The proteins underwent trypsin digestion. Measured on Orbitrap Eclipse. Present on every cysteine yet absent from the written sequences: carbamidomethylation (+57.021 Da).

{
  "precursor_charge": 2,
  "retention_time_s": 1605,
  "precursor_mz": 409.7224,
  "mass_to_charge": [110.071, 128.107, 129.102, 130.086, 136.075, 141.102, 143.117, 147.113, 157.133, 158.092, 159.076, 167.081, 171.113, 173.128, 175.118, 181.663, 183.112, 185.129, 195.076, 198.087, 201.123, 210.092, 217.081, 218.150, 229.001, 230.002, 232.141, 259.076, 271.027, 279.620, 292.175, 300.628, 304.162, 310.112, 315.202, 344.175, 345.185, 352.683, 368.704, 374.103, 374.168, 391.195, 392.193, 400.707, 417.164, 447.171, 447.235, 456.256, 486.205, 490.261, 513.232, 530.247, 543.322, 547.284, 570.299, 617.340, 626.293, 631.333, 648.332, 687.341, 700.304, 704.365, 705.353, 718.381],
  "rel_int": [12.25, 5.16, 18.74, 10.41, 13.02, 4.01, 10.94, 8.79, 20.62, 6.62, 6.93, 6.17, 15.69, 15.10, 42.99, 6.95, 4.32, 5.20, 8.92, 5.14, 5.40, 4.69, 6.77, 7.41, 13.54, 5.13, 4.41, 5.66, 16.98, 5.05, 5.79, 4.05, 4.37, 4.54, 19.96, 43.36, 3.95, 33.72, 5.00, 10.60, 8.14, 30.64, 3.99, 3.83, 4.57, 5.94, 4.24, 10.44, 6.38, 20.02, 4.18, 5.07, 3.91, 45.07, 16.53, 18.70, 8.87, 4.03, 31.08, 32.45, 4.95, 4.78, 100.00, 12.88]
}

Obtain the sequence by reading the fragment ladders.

The precursor has m/z 409.7224 and charge 2+, which gives a neutral mass of 817.430 Da.

The y series is read from the C-terminus and starts from water plus a proton (19.018):
y1 175.118: +156.100 = R
y2 304.162: +129.044 = E
y3 391.195: +87.033 = S
y4 490.261: +99.066 = V
y5 547.284: +57.023 = G
y6 648.332: +101.048 = T
y7 705.353: +57.021 = G
Subtracting the last y ion from MH+: 113.08 = L/I

The peptide IGTGVSER is the match, with a theoretical mass of 817.429 Da. The ladders do not distinguish L from I.

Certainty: 0.99
Ion assignments: a(2) at 143.117, y(1)-NH3 at 158.092, internal GT at 159.076, b(2) at 171.113, y(1) at 175.118, internal SE at 217.081, y(2) at 304.162, y(7)-H2O 2+ at 344.175, y(3)-NH3 at 374.168, y(3) at 391.195, y(4) at 490.261, y(5) at 547.284, y(6) at 648.332, y(7)-H2O at 687.341, y(7) at 705.353